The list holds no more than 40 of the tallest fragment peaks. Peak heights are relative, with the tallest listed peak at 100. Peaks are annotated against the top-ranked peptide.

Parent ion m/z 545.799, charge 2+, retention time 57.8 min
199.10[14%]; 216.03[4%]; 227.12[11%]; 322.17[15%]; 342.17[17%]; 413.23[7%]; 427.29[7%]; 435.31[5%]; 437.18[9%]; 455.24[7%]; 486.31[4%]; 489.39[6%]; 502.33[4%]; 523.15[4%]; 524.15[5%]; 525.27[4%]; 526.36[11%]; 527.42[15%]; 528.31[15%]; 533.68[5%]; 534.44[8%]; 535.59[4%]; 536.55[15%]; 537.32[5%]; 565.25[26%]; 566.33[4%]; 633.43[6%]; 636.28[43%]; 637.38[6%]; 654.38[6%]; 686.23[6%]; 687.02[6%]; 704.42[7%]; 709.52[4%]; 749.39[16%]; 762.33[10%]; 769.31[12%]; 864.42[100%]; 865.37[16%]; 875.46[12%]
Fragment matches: a2+ = 199.10, b2+ = 227.12, y2+ = 322.17, b3+ = 342.17, a4+ = 427.29, y3+ = 437.18, b4+ = 455.24, y8++ = 489.39, b5+ = 526.36, precursor-H2O++ = 536.55, y4+ = 565.25, y4+ isotope = 566.33, y5+ = 636.28, b6+ = 654.38, y6+ = 749.39, b7+ = 769.31, y7+ = 864.42, y7+ isotope = 865.37
Likeliest peptide: IIDLAQDFR
How sure: 99%
Modified residues: none | Elemental formula: C49H79N13O15 | Explained intensity: 70% | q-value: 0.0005 | Order taken from the database: F8-R9

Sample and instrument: The sample was digested using trypsin. Acquisition: CID on LTQ Orbitrap Velos. Fragment tolerance: 0.5 m/z.